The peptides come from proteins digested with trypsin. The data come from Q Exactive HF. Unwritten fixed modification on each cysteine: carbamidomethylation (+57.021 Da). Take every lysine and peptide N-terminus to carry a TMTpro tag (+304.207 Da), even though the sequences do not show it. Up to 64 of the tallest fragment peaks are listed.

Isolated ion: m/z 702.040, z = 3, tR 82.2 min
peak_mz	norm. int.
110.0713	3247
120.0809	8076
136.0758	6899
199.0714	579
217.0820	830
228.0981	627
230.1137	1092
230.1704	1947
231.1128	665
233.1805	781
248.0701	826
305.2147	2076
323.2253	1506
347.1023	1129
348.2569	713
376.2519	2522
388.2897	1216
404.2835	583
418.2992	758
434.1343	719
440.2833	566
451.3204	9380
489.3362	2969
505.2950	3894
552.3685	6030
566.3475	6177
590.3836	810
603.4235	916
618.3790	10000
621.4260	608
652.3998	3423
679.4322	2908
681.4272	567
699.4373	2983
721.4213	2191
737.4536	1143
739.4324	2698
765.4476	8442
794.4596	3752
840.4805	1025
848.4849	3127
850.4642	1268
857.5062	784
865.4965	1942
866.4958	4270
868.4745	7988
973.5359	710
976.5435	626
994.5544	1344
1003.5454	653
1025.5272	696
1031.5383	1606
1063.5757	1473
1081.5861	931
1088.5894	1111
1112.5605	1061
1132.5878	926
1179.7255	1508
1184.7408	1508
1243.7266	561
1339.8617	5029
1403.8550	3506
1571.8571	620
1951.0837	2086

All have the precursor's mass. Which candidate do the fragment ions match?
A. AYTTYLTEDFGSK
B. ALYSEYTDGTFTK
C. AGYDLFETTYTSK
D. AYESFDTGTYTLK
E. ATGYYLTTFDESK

The answer is B.

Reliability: 0.99
Explained peaks:
120.0809 → imm. F
136.0758 → imm. Y
199.0714 → int. SE-H2O
217.0820 → int. SE
305.2147 → intact tag
348.2569 → a1
376.2519 → b1
451.3204 → y1
489.3362 → b2
552.3685 → y2
652.3998 → b3
681.4272 → y3-H2O
699.4373 → y3
721.4213 → b4-H2O
739.4324 → b4
840.4805 → y5-NH3
850.4642 → b5-H2O
857.5062 → y5
868.4745 → b5
1003.5454 → a6
1031.5383 → b6
1132.5878 → b7